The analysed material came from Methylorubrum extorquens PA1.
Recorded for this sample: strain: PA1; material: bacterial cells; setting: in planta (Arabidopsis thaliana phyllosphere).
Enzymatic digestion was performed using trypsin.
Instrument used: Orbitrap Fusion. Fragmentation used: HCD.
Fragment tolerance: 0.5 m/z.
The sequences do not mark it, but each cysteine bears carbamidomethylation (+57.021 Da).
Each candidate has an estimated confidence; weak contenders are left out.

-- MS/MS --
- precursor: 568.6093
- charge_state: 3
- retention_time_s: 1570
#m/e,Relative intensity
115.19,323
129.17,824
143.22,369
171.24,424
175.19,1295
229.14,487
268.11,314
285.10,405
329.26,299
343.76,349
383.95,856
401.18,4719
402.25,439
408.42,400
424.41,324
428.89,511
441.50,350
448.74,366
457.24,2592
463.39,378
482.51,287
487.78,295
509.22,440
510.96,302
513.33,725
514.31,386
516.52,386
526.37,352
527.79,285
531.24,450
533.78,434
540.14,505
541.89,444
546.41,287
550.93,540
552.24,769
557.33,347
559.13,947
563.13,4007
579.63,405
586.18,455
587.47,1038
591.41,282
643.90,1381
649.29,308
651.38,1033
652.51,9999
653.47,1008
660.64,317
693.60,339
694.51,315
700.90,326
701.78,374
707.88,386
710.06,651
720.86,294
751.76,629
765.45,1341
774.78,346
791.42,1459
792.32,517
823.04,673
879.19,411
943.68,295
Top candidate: REDQRIDMEQVER
Chance of being right: 99%
Chemical formula: C67H114N24O26S
Bond coverage: 6 of 12
Species: Methylorubrum extorquens
Peak annotations: {"a1": 129.17, "y1": 175.19, "b3": 401.18, "b3 isotope": 402.25, "b7^2": 457.24, "y4-H2O": 513.33, "y4": 531.24, "b9^2": 587.47, "b10^2": 651.38, "y10^2": 652.51, "y11^2": 710.06, "b12^2 or y12-H2O^2": 765.45, "y6": 791.42, "y6 isotope": 792.32}